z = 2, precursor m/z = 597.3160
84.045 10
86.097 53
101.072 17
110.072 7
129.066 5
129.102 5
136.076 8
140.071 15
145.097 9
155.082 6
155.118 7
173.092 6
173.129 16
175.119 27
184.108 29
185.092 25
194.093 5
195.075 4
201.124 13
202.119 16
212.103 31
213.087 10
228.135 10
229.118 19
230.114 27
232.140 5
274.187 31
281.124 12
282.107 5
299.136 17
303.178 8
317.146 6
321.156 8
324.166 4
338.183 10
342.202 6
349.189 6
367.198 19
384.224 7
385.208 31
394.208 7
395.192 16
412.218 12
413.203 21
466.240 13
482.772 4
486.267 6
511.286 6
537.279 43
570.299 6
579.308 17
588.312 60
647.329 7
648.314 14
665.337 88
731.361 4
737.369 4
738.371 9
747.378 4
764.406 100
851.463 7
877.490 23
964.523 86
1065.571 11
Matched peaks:
y1 +R: 175.119
y2 +Y: 338.183
y3 +Q: 466.240
y4 +A: 537.279
y5 +Q: 665.337
y6 +V: 764.406
y7 +I: 877.490
y8 +S: 964.523
y9 +T: 1065.571
b2 +QT: 230.114
b3 +S: 317.146
y2-NH3: 321.156
y5-NH3: 648.314
y6-NH3: 747.378
b2-H2O: 212.103
b2-NH3: 213.087
b3-H2O: 299.136
b4-H2O: 412.218
b4-NH3: 413.203
b5-H2O: 511.286
a1: 101.072
a2: 202.119
precursor-H2O++: 588.312
int. SI-CO: 173.129
int. SI: 201.124
int. VQ: 228.135
immonium Q-NH3: 84.045
immonium L/I: 86.097
immonium Y: 136.076
Putative IDs:
  QTSIVQAQYR: 99%
PTMs: none | Formula: C51H84N16O17 | Precursor neutral mass: 1192.617 Da | Order not fixed by the main ion series: none

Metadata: Sample from Frankia alni ACN14a. Sample details: strain: ACN14a. Proteolysis was carried out with trypsin. Note that the instrument was Q Exactive.